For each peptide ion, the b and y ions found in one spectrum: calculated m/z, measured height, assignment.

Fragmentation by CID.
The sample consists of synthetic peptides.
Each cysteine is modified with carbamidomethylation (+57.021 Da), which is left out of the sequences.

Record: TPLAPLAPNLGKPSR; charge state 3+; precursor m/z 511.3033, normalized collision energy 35
1) 575.341=100 <y11²⁺>
2) 610.859=14 <y12²⁺>
3) 383.229=13 <b4>
4) 667.401=10 <y13²⁺>
5) 312.192=5 <b3>
6) 470.272=4 <y9²⁺>
7) 434.754=4 <y8²⁺>
8) 868.500=3 <y8>
9) 544.320=2 <y5>
10) 359.204=2 <y3>
11) 526.814=2 <y10²⁺>
12) 199.108=1 <b2>
13) 664.403=1 <b7>
14) 715.928=1 <y14²⁺>
15) 487.299=1 <y4>
16) 657.404=1 <y6>
17) 875.499=1 <b9>
18) 480.282=1 <b5>
19) 593.366=1 <b6>
20) 939.537=1 <y9>
21) 635.880=1 <b13²⁺>
22) 679.396=1 <b14²⁺>
23) 329.206=1 <y6²⁺>
24) 587.353=1 <b12²⁺>
25) 272.664=1 <y5²⁺>
26) 386.227=1 <y7²⁺>
27) 771.447=1 <y7>
28) 761.456=1 <b8>
29) 175.119=1 <y1>
30) 1045.604=1 <b11>
31) 262.151=1 <y2>
32) 244.153=1 <y4²⁺>
33) 1052.621=1 <y10>
34) 988.583=1 <b10>
35) 180.106=1 <y3²⁺>
36) 1149.674=1 <y11>

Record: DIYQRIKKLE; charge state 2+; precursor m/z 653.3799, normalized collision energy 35
1) 595.866=100 <y9²⁺>
2) 579.853=92 <b9²⁺>
3) 917.520=58 <b7>
4) 523.311=37 <b8²⁺>
5) 389.239=26 <y3>
6) 539.324=24 <y8²⁺>
7) 459.264=15 <b7²⁺>
8) 789.425=15 <b6>
9) 914.578=11 <y7>
10) 676.341=8 <b5>
11) 517.334=7 <y4>
12) 786.520=7 <y6>
13) 1045.615=5 <b8>
14) 261.145=5 <y2>
15) 1077.641=5 <y8>
16) 392.182=2 <b3>
17) 457.793=2 <y7²⁺>
18) 1158.699=2 <b9>
19) 229.118=2 <b2>
20) 520.240=1 <b4>
21) 338.674=1 <b5²⁺>

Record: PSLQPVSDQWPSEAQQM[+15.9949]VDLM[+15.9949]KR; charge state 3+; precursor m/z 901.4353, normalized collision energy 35
1) 1139.036=100 <y19²⁺>
2) 1203.065=69 <y20²⁺>
3) 782.877=10 <y13²⁺>
4) 426.235=9 <b4>
5) 1259.607=7 <y21²⁺>
6) 939.945=5 <y15²⁺>
7) 563.333=4 <y4>
8) 824.415=3 <b8>
9) 1090.509=3 <y18²⁺>
10) 875.916=3 <y14²⁺>
11) 622.356=2 <b6>
12) 678.360=2 <y5>
13) 626.313=1 <y10²⁺>
14) 1251.618=1 <y10>
15) 709.388=1 <b7>
16) 1052.523=1 <y8>
17) 1564.746=1 <y13>
18) 298.176=1 <b3>
19) 526.765=1 <y8²⁺>
20) 777.429=1 <y6>
21) 924.464=1 <y7>
22) 952.473=1 <b9>
23) 1264.593=1 <b22²⁺>
24) 1180.581=1 <y9>
25) 523.287=1 <b5>
26) 690.834=1 <y11²⁺>
27) 303.214=1 <y2>
28) 389.218=1 <y6²⁺>
29) 1235.605=1 <b11>
30) 1522.717=1 <b14>
31) 450.249=1 <y3>
32) 1451.680=1 <b13>
33) 1650.776=1 <b15>
34) 282.170=1 <y4²⁺>
35) 462.736=1 <y7²⁺>
36) 1467.693=1 <y12>
37) 1380.661=1 <y11>
38) 1322.638=1 <b12>
39) 1750.825=1 <y14>
40) 1878.884=1 <y15>

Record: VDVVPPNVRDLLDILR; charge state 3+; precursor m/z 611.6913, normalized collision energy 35
1) 710.917=100 <y12²⁺>
2) 760.451=27 <y13²⁺>
3) 809.986=25 <y14²⁺>
4) 314.171=11 <b3>
5) 413.239=10 <b4>
6) 867.499=4 <y15²⁺>
7) 602.838=3 <b11²⁺>
8) 215.103=2 <b2>
9) 315.203=2 <y5²⁺>
10) 507.309=1 <y8²⁺>
11) 662.391=1 <y11²⁺>
12) 516.314=1 <y4>
13) 629.398=1 <y5>
14) 401.287=1 <y3>
15) 546.296=1 <b10²⁺>
16) 659.380=1 <b12²⁺>
17) 510.292=1 <b5>
18) 721.388=1 <b7>
19) 829.977=1 <b15²⁺>
20) 976.557=1 <b9>
21) 742.482=1 <y6>
22) 371.745=1 <y6²⁺>
23) 857.509=1 <y7>
24) 429.258=1 <y7²⁺>
25) 820.456=1 <b8>
26) 175.119=1 <y1>
27) 773.435=1 <b14²⁺>
28) 201.147=1 <y3²⁺>
29) 288.203=1 <y2>

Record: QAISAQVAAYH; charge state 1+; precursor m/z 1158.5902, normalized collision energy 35
1) 1003.521=100 <b10>
2) 840.457=39 <b9>
3) 846.410=24 <y8>
4) 461.214=18 <y4>
5) 769.420=17 <b8>
6) 560.283=16 <y5>
7) 959.495=14 <y9>
8) 698.383=11 <b7>
9) 759.378=11 <y7>
10) 390.177=10 <y3>
11) 688.341=9 <y6>
12) 471.256=4 <b5>
13) 1030.532=3 <y10>
14) 599.315=3 <b6>
15) 400.219=3 <b4>